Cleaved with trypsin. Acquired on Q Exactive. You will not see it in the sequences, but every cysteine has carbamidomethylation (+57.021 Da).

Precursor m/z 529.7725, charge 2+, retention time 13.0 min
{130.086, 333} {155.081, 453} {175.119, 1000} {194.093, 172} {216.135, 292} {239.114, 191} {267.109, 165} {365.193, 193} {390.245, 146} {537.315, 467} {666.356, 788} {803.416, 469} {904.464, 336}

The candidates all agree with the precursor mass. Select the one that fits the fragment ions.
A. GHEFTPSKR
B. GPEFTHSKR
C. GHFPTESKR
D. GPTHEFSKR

Answer: D

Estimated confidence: 0.99
Fragment matches: b2+ = 155.081, y1+ = 175.119, internal-SK = 216.135, internal-TH = 239.114, internal-HE = 267.109, y3+ = 390.245, y4+ = 537.315, y5+ = 666.356, y6+ = 803.416, y7+ = 904.464